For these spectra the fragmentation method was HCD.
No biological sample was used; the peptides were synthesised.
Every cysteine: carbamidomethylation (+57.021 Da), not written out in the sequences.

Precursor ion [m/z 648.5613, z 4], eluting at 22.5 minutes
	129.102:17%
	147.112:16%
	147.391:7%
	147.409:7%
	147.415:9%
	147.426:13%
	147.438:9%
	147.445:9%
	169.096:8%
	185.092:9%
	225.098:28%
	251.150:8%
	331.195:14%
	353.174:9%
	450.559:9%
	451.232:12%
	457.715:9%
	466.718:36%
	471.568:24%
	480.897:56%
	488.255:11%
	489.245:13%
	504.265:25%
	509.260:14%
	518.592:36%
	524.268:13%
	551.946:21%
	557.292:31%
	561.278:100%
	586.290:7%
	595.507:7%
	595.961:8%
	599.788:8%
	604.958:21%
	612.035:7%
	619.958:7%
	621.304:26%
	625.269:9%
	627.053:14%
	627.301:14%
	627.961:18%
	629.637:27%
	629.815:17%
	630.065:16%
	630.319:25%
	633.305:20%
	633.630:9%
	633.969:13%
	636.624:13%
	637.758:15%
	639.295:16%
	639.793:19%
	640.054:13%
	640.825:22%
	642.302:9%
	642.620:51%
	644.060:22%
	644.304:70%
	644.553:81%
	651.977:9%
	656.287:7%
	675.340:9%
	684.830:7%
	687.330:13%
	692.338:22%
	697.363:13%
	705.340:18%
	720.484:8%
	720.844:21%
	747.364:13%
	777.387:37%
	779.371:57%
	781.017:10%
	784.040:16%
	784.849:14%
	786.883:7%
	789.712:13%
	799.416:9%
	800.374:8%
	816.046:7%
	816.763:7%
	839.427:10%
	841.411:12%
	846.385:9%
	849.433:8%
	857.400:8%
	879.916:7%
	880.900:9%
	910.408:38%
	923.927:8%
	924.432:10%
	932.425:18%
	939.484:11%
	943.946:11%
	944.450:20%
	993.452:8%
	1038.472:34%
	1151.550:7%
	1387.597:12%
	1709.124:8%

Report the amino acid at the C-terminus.
K, that is, lysine.

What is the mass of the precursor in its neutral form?
From (m/z − 1.00728) × 4 we get 2590.216 Da.

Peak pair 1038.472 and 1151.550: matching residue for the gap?
Between the peaks lies a gap of 113.078, matching leucine or isoleucine (L/I), for which the residue mass is 113.084.

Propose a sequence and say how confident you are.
{"SHQKSHPVIEHCIQMSAMQNTK": "99%"}

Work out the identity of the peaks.
| m/z | ion |
|---|---|
| 561.278 | b14^3 |
| 644.553 | p-17^4 iso1 |
| 644.304 | p-17^4 |
| 779.371 | y7 |
| 480.897 | b12^3 |
| 910.408 | y8 |
| 777.387 | b13^2 |
| 518.592 | b13^3 |
| 1038.472 | y9 |
| 225.098 | b2 |
| 629.637 | y16^3 |
| 621.304 | y5 |
| 692.338 | y6 |
| 644.060 | p-18^4 |
| 640.825 | b11^2 |
| 720.844 | b12^2 |
| 604.958 | b15^3 |
| 944.450 | y16^2 iso1 |
| 705.340 | b6 |
| 129.102 | y1-18 |
| 147.112 | y1 |
| 789.712 | y20^3 |
| 633.969 | b16^3 |
| 687.330 | b6-18 |
| 451.232 | b8^2 |
| 841.411 | b14^2 |
| 943.946 | y16^2 |
| 353.174 | b6^2 |
| 1151.550 | y10 |
| 656.287 | y11^2 |

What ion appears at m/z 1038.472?
The ion at m/z 1038.472 is y9, corresponding to the last 9 residues (QMSAMQNTK), charge 1+.

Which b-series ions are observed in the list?
b2, b6, b8, b11, b12, b13, b14, b15 and b16.

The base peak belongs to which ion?
Peak m/z 561.278 -> b14^3: the first 14 residues (SHQKSHPVIEHCIQ), charge 3+.